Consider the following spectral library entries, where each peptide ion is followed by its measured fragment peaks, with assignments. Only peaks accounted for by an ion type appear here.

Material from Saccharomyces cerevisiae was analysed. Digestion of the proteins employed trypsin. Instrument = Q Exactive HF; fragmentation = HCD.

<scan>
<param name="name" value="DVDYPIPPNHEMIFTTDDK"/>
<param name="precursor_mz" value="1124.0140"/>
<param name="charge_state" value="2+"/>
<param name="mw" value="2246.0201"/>
<data>
  <pt mz="129.10" intensity="8" ion="y1-H2O+"/>
  <pt mz="130.09" intensity="7" ion="y1-NH3+"/>
  <pt mz="136.08" intensity="15" ion="imm Y"/>
  <pt mz="147.11" intensity="11" ion="y1+"/>
  <pt mz="183.15" intensity="20" ion="int PI-CO"/>
  <pt mz="187.11" intensity="14" ion="a2+"/>
  <pt mz="211.14" intensity="12" ion="int PI"/>
  <pt mz="215.10" intensity="20" ion="b2+"/>
  <pt mz="251.10" intensity="7" ion="int DY-CO"/>
  <pt mz="261.12" intensity="5" ion="int YP"/>
  <pt mz="262.14" intensity="18" ion="y2+"/>
  <pt mz="279.10" intensity="4" ion="int DY"/>
  <pt mz="330.13" intensity="61" ion="b3+"/>
  <pt mz="376.15" intensity="7" ion="int DYP"/>
  <pt mz="377.16" intensity="6" ion="y3+"/>
  <pt mz="446.21" intensity="4" ion="int PPNH"/>
  <pt mz="465.20" intensity="10" ion="a4+"/>
  <pt mz="478.21" intensity="10" ion="y4+"/>
  <pt mz="493.19" intensity="14" ion="b4+"/>
  <pt mz="562.25" intensity="10" ion="a5+"/>
  <pt mz="579.26" intensity="10" ion="y5+"/>
  <pt mz="590.25" intensity="26" ion="b5+"/>
  <pt mz="703.33" intensity="4" ion="b6+"/>
  <pt mz="706.30" intensity="8" ion="int PPNHEM"/>
  <pt mz="724.33" intensity="7" ion="y12++"/>
  <pt mz="726.33" intensity="11" ion="y6+"/>
  <pt mz="763.85" intensity="5" ion="y13-H2O++"/>
  <pt mz="764.35" intensity="9" ion="y13-NH3++"/>
  <pt mz="772.86" intensity="100" ion="y13++"/>
  <pt mz="877.93" intensity="4" ion="y15++"/>
  <pt mz="959.47" intensity="7" ion="y16++"/>
  <pt mz="970.45" intensity="5" ion="y8+"/>
  <pt mz="1099.49" intensity="5" ion="y9+"/>
  <pt mz="1236.56" intensity="4" ion="y10+"/>
  <pt mz="1350.59" intensity="4" ion="y11+"/>
  <pt mz="1447.65" intensity="6" ion="y12+"/>
  <pt mz="1526.70" intensity="6" ion="y13-H2O+"/>
  <pt mz="1527.68" intensity="4" ion="y13-NH3+"/>
  <pt mz="1544.71" intensity="34" ion="y13+"/>
  <pt mz="1754.85" intensity="4" ion="y15+"/>
</data>
</scan>
Match confidence: 0.99

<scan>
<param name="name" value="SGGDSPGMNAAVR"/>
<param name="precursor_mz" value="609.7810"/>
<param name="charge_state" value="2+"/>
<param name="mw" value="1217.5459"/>
<data>
  <pt mz="117.07" intensity="4" ion="a2+"/>
  <pt mz="145.06" intensity="12" ion="b2+"/>
  <pt mz="155.08" intensity="3" ion="int PG"/>
  <pt mz="173.06" intensity="2" ion="int GD"/>
  <pt mz="175.07" intensity="3" ion="int DS-CO"/>
  <pt mz="175.12" intensity="10" ion="y1+"/>
  <pt mz="184.07" intensity="2" ion="b3-H2O+"/>
  <pt mz="185.09" intensity="2" ion="int SP"/>
  <pt mz="202.08" intensity="12" ion="b3+"/>
  <pt mz="203.07" intensity="5" ion="int DS"/>
  <pt mz="230.08" intensity="4" ion="int GGD"/>
  <pt mz="242.08" intensity="2" ion="int GDS-H2O"/>
  <pt mz="260.09" intensity="6" ion="int GDS"/>
  <pt mz="274.19" intensity="2" ion="y2+"/>
  <pt mz="299.10" intensity="6" ion="b4-H2O+"/>
  <pt mz="317.11" intensity="12" ion="b4+"/>
  <pt mz="345.22" intensity="5" ion="y3+"/>
  <pt mz="386.13" intensity="7" ion="b5-H2O+"/>
  <pt mz="404.14" intensity="8" ion="b5+"/>
  <pt mz="408.21" intensity="27" ion="y8++"/>
  <pt mz="416.26" intensity="5" ion="y4+"/>
  <pt mz="442.72" intensity="2" ion="y9-H2O++"/>
  <pt mz="451.73" intensity="5" ion="y9++"/>
  <pt mz="530.31" intensity="12" ion="y5+"/>
  <pt mz="600.78" intensity="2" ion="precursor-H2O++"/>
  <pt mz="661.35" intensity="7" ion="y6+"/>
  <pt mz="718.37" intensity="28" ion="y7+"/>
  <pt mz="798.39" intensity="3" ion="y8-NH3+"/>
  <pt mz="815.42" intensity="100" ion="y8+"/>
  <pt mz="902.45" intensity="19" ion="y9+"/>
  <pt mz="1017.48" intensity="4" ion="y10+"/>
  <pt mz="1074.50" intensity="3" ion="y11+"/>
</data>
</scan>
Match confidence: 0.99

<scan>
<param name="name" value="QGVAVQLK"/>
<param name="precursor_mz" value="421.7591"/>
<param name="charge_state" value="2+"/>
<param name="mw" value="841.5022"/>
<data>
  <pt mz="101.07" intensity="31" ion="a1+"/>
  <pt mz="129.10" intensity="100" ion="y1-H2O+"/>
  <pt mz="130.09" intensity="47" ion="y1-NH3+"/>
  <pt mz="147.11" intensity="87" ion="y1+"/>
  <pt mz="168.08" intensity="18" ion="b2-H2O+"/>
  <pt mz="169.06" intensity="18" ion="b2-NH3+"/>
  <pt mz="186.09" intensity="12" ion="b2+"/>
  <pt mz="228.13" intensity="20" ion="int GVA"/>
  <pt mz="260.20" intensity="37" ion="y2+"/>
  <pt mz="268.13" intensity="32" ion="b3-NH3+"/>
  <pt mz="299.17" intensity="28" ion="int AVQ"/>
  <pt mz="338.18" intensity="23" ion="b4-H2O+"/>
  <pt mz="339.17" intensity="23" ion="b4-NH3+"/>
  <pt mz="370.25" intensity="24" ion="y3-H2O+"/>
  <pt mz="371.23" intensity="30" ion="y3-NH3+"/>
  <pt mz="388.26" intensity="23" ion="y3+"/>
  <pt mz="412.75" intensity="57" ion="precursor-H2O++"/>
  <pt mz="487.33" intensity="35" ion="y4+"/>
  <pt mz="558.36" intensity="68" ion="y5+"/>
  <pt mz="565.31" intensity="37" ion="b6-H2O+"/>
  <pt mz="714.45" intensity="9" ion="y7+"/>
</data>
</scan>
Match confidence: 0.99

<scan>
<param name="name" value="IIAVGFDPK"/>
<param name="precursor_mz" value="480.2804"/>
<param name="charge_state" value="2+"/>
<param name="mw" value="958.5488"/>
<data>
  <pt mz="120.08" intensity="24" ion="imm F"/>
  <pt mz="129.10" intensity="20" ion="y1-H2O+"/>
  <pt mz="130.09" intensity="5" ion="y1-NH3+"/>
  <pt mz="143.12" intensity="11" ion="int AV-CO"/>
  <pt mz="147.11" intensity="14" ion="y1+"/>
  <pt mz="157.13" intensity="7" ion="int IA-CO"/>
  <pt mz="171.11" intensity="10" ion="int AV"/>
  <pt mz="185.13" intensity="7" ion="int IA"/>
  <pt mz="199.18" intensity="80" ion="a2+"/>
  <pt mz="226.15" intensity="15" ion="y2-H2O+"/>
  <pt mz="227.18" intensity="30" ion="b2+"/>
  <pt mz="228.13" intensity="6" ion="int AVG"/>
  <pt mz="244.17" intensity="100" ion="y2+"/>
  <pt mz="298.21" intensity="11" ion="b3+"/>
  <pt mz="320.12" intensity="7" ion="int GFD"/>
  <pt mz="359.19" intensity="5" ion="y3+"/>
  <pt mz="419.19" intensity="6" ion="int VGFD"/>
  <pt mz="563.28" intensity="14" ion="y5+"/>
  <pt mz="601.37" intensity="3" ion="b6+"/>
  <pt mz="662.35" intensity="11" ion="y6+"/>
  <pt mz="733.39" intensity="37" ion="y7+"/>
  <pt mz="846.47" intensity="5" ion="y8+"/>
</data>
</scan>
Match confidence: 0.99